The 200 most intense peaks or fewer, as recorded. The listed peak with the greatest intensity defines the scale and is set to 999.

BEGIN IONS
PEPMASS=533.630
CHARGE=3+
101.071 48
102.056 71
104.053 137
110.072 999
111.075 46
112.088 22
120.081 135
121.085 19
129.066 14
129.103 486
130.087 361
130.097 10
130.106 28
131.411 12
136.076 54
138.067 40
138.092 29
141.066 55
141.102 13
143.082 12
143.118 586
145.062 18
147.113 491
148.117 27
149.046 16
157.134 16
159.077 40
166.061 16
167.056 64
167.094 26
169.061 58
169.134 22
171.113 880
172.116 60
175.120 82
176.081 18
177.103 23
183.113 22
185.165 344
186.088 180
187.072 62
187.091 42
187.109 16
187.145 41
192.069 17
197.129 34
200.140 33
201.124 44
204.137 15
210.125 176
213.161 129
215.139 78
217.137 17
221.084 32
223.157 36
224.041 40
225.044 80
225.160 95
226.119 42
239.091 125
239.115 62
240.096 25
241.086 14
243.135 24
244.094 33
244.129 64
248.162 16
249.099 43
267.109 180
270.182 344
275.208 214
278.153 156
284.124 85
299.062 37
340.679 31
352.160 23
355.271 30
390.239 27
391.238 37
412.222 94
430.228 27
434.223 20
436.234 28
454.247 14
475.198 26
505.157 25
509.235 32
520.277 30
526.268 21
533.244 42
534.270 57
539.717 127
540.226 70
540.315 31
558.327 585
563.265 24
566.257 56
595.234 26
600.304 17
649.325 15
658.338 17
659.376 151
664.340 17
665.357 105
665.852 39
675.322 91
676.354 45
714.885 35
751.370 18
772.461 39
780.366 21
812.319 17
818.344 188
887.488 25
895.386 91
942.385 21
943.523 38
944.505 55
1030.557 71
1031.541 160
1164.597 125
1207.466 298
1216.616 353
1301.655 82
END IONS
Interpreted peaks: 147.113 -> y1+ +K; 275.208 -> y2+ +K; 390.239 -> y3+ +D; 558.327 -> y5+ +PA; 659.376 -> y6+ +T; 772.461 -> y7+ +L; 887.488 -> y8+ +N[+0.9840]; 944.505 -> y9+ +G; 1031.541 -> y10+ +S; 1216.616 -> y12+ +GQ; 665.357 -> y13++ +I; 714.885 -> y14++ +V; 171.113 -> b2+ +VA; 270.182 -> b3+ +V; 129.103 -> y1-H2O+; 130.087 -> y1-NH3+; 187.109 -> y3-NH3++; 540.315 -> y5-H2O+; 600.304 -> y12-NH3++; 143.118 -> a2+; 145.062 -> internal SG; 159.077 -> internal AD-CO; 185.165 -> internal VI-CO; 186.088 -> internal GQ; 187.072 -> internal AD; 187.145 -> internal LT-CO; 197.129 -> internal LT-H2O; 213.161 -> internal VI; 215.139 -> internal LT; 244.129 -> internal DK; 284.124 -> internal PAD; 412.222 -> internal PADK; 101.071 -> Imm-Q; 130.106 -> y1-H2O+ iso1; 148.117 -> y1+ iso1; 172.116 -> b2+ iso1; 187.091 -> internal GQ iso1; 665.852 -> y13++ iso1
Ranking:
1. VAVIGQSGN[+0.9840]LTPADKK (0.95)
Chemical formula: C69H119N19O24; Calculated mass: 1597.8675 Da; Bond coverage: 12 of 15; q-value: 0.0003; Source protein: Pyrimidine-nucleoside phosphorylase (pdp, P39142); Position in protein: 148-163; Organism: Bacillus subtilis; Order not shown by the fragments: V1-A2, G5-Q6, P12-A13

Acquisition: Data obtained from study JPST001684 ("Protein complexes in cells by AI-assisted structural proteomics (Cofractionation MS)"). Sample species: Bacillus subtilis subsp. subtilis str. 168. Enzymatic digestion was performed using trypsin. Which instrument? Q Exactive.